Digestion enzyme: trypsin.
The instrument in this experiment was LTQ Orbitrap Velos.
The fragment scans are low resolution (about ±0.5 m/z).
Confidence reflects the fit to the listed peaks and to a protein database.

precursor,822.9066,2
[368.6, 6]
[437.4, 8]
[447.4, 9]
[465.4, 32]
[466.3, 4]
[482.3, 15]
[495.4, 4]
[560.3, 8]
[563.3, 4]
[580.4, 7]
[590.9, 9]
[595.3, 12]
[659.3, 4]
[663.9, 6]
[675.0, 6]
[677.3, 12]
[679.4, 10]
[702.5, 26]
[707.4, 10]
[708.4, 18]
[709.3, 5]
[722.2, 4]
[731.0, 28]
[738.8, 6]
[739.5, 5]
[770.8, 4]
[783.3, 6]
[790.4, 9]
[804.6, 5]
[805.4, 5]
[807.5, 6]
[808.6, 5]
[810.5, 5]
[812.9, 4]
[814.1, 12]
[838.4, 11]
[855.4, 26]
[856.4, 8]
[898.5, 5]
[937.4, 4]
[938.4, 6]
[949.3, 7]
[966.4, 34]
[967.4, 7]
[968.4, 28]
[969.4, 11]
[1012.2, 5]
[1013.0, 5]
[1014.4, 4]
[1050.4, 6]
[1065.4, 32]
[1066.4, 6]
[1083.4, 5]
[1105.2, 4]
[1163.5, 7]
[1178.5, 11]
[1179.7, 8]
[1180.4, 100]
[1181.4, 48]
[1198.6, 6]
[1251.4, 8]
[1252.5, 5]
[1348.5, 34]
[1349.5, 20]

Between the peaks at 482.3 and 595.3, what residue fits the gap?
Subtraction gives 113.0, which matches the residue mass of leucine or isoleucine (L/I) (113.1).

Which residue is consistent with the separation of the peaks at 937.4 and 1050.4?
The gap equals 113.0 and corresponds to leucine or isoleucine (L/I), which has a residue mass of 113.1.

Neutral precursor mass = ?
1643.799 Da, found by subtracting 1.00728 from the m/z and multiplying the difference by 2.

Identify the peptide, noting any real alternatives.
[Gln->pyro-Glu]-QGKPAPDIFLIC[Methylthio]ASR [90%]

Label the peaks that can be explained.
mz,ion
447.4,b5-H2O
465.4,b5
466.3,b5 iso1
482.3,y4
590.9,y10++
595.3,y5
659.3,b7-H2O
675.0,y12++
677.3,b7
708.4,y6
709.3,y6 iso1
790.4,b8
814.1,parent-H2O++
838.4,y7-NH3
855.4,y7
856.4,y7 iso1
937.4,b9
968.4,y8
969.4,y8 iso1
1050.4,b10
1083.4,y9
1180.4,y10
1181.4,y10 iso1
1348.5,y12
1349.5,y12 iso1

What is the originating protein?
Pseudouridine-5'-phosphatase (BEMITA_LOCUS11758, A0A9P0AJV4), residues 147 to 161.